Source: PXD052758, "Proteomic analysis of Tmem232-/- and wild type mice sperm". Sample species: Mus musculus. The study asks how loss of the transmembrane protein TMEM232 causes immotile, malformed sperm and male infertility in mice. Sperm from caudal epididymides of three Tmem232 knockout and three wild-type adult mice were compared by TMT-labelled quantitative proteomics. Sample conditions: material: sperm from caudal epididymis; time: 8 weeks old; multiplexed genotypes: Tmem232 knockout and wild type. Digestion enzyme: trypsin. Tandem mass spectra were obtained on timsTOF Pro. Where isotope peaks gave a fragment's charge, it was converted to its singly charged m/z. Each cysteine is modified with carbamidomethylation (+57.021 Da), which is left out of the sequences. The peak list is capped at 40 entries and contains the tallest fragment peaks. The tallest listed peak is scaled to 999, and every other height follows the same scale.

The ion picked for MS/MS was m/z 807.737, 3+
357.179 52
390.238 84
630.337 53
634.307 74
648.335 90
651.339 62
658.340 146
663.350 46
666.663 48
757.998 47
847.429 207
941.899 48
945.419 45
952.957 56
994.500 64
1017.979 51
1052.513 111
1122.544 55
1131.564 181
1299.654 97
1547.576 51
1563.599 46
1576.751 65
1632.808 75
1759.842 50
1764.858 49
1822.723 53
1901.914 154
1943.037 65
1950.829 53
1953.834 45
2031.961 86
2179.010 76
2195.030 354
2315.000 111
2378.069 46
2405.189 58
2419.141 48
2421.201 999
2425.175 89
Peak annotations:
847.429 → y7
994.500 → y8 +F
1131.564 → y9 +H
1299.654 → y11 +PA
1632.808 → y14 +LGY
2031.961 → y17 +MHM
2195.030 → y18 +Y
390.238 → b3 +LLY
658.340 → b5 +MH
1122.544 → b9
1759.842 → b15
2421.201 → p
Hits:
* LLYMHMLGYPAHFGQLECLK (prob. 90%)
Cleavages seen: 9 of 19; Protein: AP-1 complex subunit gamma-1 (Ap1g1, P22892); Position in protein: 53-72; Species: Mus musculus; Order not shown by the fragments: M4-H5, L7-Y9, P10-A11, G14-Q15, L16-K20